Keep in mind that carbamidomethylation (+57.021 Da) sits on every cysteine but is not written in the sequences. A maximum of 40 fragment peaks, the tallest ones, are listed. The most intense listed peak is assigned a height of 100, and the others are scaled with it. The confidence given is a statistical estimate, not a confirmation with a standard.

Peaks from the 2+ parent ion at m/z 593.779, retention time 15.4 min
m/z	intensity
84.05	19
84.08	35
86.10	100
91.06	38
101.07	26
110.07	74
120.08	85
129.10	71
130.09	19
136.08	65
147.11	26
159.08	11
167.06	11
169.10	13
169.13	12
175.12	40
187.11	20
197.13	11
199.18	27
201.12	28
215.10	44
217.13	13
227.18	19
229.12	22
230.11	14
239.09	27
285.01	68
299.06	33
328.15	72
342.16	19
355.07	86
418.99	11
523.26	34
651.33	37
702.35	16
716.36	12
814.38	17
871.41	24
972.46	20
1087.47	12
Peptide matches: {"VDTGYQSNFR": "99%"}
Chemical formula: C51H75N15O18 | Calculated mass: 1185.5415 Da | Share of listed intensity explained: 33% | Cleavages seen: 7 of 9 | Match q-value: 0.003 | Precursor neutral mass: 1185.543 Da | Cleavage: one end was not made by the enzyme
Interpreted peaks: 175.12 y1, 523.26 y4, 651.33 y5, 814.38 y6, 871.41 y7, 972.46 y8, 1087.47 y9, 215.10 b2, 187.11 a2, 84.05 Imm-Q-17, 101.07 Imm-Q, 120.08 Imm-F, 136.08 Imm-Y

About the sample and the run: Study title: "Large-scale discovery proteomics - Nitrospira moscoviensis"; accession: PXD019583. This sample is of Nitrospira moscoviensis origin. Sample conditions: strain: M-1; genome: NZ_CP011801.1; material: cells; medium: NOB mineral salts medium with nitrite; setting: membrane bioreactor, steady state; extract: membrane protein fraction (DDM solubilised). Protein cleavage by trypsin. For these measurements the instrument was Q Exactive.